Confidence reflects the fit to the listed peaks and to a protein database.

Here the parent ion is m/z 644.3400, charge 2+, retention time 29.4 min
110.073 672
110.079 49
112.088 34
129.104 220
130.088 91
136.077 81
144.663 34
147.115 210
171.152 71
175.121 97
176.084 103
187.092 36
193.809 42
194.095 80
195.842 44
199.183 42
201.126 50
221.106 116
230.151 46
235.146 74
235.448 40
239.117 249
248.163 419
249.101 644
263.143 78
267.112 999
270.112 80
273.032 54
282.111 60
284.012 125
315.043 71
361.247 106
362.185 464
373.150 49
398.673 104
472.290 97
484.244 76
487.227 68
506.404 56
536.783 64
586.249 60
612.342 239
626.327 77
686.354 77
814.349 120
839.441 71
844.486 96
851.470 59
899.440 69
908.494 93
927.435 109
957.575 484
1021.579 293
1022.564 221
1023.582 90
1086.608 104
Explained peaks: 147.115 -> y1 +K; 248.163 -> y2 +T; 361.247 -> y3 +I; 851.470 -> y7; 908.494 -> y8 +G; 1021.579 -> y9 +L; 267.112 -> b2 +HE; 814.349 -> b7; 927.435 -> b8 +I; 129.104 -> y1-H2O; 130.088 -> y1-NH3; 230.151 -> y2-H2O; 844.486 -> y8-CH4SO; 957.575 -> y9-CH4SO; 249.101 -> b2-H2O; 362.185 -> b3-H2O; 398.673 -> b7-H2O²⁺; 239.117 -> a2; 899.440 -> a8; 612.342 -> prec-CH4SO²⁺; 110.073 -> immonium H
First choice: HELGTEM[Oxidation]IITK
Conf.: 70%
Also possible: HEIGTEM[Oxidation]IITK (25%)
These differ only by I and L, which have the same mass.

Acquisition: The sample was prepared from Homo sapiens. Ion dissociation was performed by HCD.